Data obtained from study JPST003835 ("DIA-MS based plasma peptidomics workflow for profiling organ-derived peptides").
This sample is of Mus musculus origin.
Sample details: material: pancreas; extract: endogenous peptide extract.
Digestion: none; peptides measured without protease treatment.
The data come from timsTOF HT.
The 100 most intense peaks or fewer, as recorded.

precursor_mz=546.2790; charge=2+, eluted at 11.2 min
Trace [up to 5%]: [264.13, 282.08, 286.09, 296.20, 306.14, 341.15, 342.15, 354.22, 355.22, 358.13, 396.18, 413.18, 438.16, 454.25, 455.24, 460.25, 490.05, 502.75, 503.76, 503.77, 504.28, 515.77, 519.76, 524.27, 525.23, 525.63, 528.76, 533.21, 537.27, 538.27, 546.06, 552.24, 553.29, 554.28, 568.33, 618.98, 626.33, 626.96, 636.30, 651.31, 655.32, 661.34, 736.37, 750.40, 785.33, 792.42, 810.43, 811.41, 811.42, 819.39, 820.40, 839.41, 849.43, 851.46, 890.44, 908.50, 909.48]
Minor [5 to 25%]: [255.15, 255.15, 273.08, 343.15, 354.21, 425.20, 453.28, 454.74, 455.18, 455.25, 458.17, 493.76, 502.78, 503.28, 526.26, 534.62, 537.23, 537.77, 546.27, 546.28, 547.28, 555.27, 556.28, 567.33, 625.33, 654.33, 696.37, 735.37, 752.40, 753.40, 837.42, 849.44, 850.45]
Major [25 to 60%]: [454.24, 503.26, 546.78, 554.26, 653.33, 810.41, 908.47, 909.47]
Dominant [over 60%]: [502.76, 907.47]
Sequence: SPPNENVVVH (99%)
Chemical formula: C47H74N14O16
Matched intensity: 61%
Bonds covered: 8 of 9
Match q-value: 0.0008
Residues the ladder does not order: V9-H10
Identified fragments: 255.15 is y2 | 354.22 is y3 | 453.28 is y4 | 567.33 is y5 | 696.37 is y6 | 810.41 is y7 | 907.47 is y8 | 454.24 is y8²⁺ | 502.76 is y9²⁺ | 396.18 is b4 | 525.23 is b5 | 837.42 is b8 | 890.44 is y8-NH3 | 493.76 is y9-H2O²⁺ | 264.13 is b3-H2O | 819.39 is b8-H2O | 820.40 is b8-NH3 | 537.27 is parent-H2O²⁺ | 537.77 is parent-NH3²⁺ | 341.15 is int(PNE) | 552.24 is int(PPNEN) | 554.26 is int(PNENV) | 651.31 is int(PPNENV) | 653.33 is int(PNENVV) | 454.74 is y8²⁺ 13C | 455.24 is y8²⁺ 13C2 | 503.26 is y9²⁺ 13C | 503.76 is y9²⁺ 13C2 | 538.27 is parent-NH3²⁺ 13C | 568.33 is y5 13C | 654.33 is int(PNENVV) 13C | 811.41 is y7 13C | 811.42 is y7 13C | 908.47 is y8 13C | 909.47 is y8 13C2 | 909.48 is y8 13C2